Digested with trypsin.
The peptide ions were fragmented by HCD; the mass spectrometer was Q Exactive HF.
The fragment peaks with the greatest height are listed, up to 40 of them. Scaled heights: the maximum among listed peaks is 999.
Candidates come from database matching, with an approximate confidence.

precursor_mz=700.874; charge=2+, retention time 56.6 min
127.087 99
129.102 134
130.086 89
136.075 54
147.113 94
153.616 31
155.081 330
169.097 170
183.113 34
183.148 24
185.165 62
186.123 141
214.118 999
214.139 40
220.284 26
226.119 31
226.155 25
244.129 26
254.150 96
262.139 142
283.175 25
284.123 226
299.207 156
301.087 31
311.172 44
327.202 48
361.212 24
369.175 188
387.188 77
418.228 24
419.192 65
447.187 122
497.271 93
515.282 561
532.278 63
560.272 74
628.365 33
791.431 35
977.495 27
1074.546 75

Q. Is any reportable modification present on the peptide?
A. No modifications to list.

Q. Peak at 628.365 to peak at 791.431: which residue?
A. For a gap of 163.066, the match is tyrosine (Y), with residue mass 163.063.

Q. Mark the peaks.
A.
* 147.11 = y_1 +K
* 262.14 = y_2 +D
* 361.21 = y_3 +V
* 418.23 = y_4 +G
* 515.28 = y_5 +P
* 628.37 = y_6 +I
* 791.43 = y_7 +Y
* 977.50 = y_9 +GE
* 1074.55 = y_10 +P
* 214.12 = b_3 +GGV
* 327.20 = b_4 +I
* 129.10 = y_1-18
* 130.09 = y_1-17
* 244.13 = y_2-18
* 497.27 = y_5-18
* 186.12 = a_3
* 299.21 = a_4
* 127.09 = int. PG-28
* 155.08 = int. PG
* 254.15 = int. PGV
* 284.12 = int. PGE
* 369.18 = int. PGVD
* 447.19 = int. PGEY
* 560.27 = int. PGEYI
* 136.08 = immonium Y

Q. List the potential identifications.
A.
1. GGVIPGEYIPGVDK (prob. 0.99)

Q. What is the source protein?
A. Elongation factor G (fusA, A0AAP4JDU1, Aeromonas bestiarum), residues 538 to 551.